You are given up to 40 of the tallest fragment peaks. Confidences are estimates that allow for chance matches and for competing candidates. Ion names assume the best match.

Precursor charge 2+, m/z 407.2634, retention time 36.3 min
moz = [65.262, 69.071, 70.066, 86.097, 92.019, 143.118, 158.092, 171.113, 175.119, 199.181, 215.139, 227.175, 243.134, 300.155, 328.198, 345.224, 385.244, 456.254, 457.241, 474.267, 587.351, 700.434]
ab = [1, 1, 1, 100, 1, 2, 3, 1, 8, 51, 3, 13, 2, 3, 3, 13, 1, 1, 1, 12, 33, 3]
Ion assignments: 175.119 y1 +R, 345.224 y3 +GI, 474.267 y4 +E, 587.351 y5 +I, 700.434 y6 +I, 227.175 b2 +LI, 158.092 y1-NH3, 328.198 y3-NH3, 456.254 y4-H2O, 457.241 y4-NH3, 199.181 a2, 143.118 internal-GI-CO, 171.113 internal-GI, 215.139 internal-IE-CO, 243.134 internal-IE, 300.155 internal-IEG, 86.097 imm L/I
Sequence: LIIEGIR (very high)
Cleavages seen: 5 of 6 | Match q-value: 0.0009 | Neutral mass: 812.512 Da | Order taken from the database: G5-I6

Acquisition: The sample analysed here came from Sus scrofa domesticus. Proteolysis was carried out with trypsin. The instrument in this experiment was Q Exactive HF; ions were fragmented by HCD.